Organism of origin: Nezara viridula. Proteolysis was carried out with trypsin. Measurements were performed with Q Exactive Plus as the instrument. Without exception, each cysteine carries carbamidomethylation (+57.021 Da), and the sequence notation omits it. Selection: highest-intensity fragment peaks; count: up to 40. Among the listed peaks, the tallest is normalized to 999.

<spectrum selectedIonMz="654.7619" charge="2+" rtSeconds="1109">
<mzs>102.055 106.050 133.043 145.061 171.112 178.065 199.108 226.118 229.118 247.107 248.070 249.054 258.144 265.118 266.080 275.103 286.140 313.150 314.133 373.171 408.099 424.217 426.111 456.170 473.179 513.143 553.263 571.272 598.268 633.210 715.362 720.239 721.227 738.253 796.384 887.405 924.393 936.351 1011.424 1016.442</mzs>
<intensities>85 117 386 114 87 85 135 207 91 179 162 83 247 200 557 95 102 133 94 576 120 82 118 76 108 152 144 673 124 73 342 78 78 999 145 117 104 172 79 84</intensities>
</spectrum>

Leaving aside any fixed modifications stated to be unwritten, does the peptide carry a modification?
Modifications to report: none.

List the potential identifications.
SGLDPTPQSCCS
Match confidence: firm

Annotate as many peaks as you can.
{"y6": 738.253, "b6": 571.272, "b4": 373.171, "y2": 266.080, "imm. C(cam)": 133.043, "b3": 258.144, "internal-PQ": 226.118, "y8": 936.351, "y2-H2O": 248.070, "y4": 513.143, "b8": 796.384, "b6-H2O": 553.263, "internal-PT": 199.108, "internal-PQS": 313.150, "y3-H2O": 408.099, "y3": 426.111, "y1": 106.050, "b2": 145.061, "internal-PQSC": 473.179, "internal-GLD": 286.140, "internal-DPT": 314.133, "internal-LD": 229.118, "internal-GL": 171.112, "internal-PTPQ": 424.217, "y6-NH3": 721.227, "y6-H2O": 720.239, "internal-PQSCC": 633.210}

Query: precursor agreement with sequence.
Error in ppm: -2.3 (calculated m/z 654.7634).